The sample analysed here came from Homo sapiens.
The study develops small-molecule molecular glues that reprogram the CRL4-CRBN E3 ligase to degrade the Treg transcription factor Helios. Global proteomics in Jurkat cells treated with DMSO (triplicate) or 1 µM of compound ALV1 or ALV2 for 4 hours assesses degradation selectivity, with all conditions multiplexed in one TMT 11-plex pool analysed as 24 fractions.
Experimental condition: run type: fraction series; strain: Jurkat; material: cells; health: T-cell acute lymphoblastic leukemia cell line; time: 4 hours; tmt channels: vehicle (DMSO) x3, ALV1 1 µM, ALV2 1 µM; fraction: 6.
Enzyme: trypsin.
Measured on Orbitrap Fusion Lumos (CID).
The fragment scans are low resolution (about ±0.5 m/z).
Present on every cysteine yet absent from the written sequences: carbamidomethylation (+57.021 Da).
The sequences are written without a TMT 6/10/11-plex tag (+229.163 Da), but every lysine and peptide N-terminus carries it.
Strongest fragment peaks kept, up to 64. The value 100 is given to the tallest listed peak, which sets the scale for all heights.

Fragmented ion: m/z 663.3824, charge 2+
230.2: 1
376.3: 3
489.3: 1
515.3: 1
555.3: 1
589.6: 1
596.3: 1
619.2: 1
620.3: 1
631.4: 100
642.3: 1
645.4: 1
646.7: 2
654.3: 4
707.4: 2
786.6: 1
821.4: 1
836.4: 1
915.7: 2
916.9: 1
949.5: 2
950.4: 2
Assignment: M[+15.9949]LEAM[+15.9949]IK
How sure: high
Mods: oxidation on M1 and oxidation on M5; Molecular formula: C52[13C]8H106N10[15N]2O16S2; Precursor error: +0.2 ppm; Explained intensity: 8%; Source protein: MICAL-like protein 1 (MICALL1, Q8N3F8); Order not fixed by the main ion series: M1-M5
Annotated peaks: y1 at 376.3, y2 at 489.3, prec-H2O²⁺ at 654.3, b6 at 950.4